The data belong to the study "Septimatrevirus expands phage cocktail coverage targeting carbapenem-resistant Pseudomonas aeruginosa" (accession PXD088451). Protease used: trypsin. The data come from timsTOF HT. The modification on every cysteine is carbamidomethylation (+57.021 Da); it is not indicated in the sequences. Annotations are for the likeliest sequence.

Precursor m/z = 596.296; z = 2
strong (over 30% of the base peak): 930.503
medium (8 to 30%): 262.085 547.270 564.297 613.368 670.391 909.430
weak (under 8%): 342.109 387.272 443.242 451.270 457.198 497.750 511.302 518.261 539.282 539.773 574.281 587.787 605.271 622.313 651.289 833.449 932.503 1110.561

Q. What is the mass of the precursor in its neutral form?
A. (m/z − 1.00728) × 2 = 1190.577 Da.

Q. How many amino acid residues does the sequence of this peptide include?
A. Length: 10 residues.

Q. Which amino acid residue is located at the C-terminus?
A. Arginine, R.

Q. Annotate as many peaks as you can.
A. 387.272 y3 | 613.368 y5 | 670.391 y6 | 833.449 y7 | 930.503 y8 | 539.282 y9++ | 262.085 b2 | 342.109 b3-NH3 | 564.297 parent-CH4SO++ | 587.787 parent-NH3++

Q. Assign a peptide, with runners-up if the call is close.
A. NM[Oxidation]PYGPEVIR - very high, 99%

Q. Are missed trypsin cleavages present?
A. Missed sites: 0.

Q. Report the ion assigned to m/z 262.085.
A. m/z 262.085 = b2; the first 2 residues (NM), charge 1+.

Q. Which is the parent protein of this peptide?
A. Phage protein (A0A6M4B7D8, Pseudomonas phage), residues 11 to 20.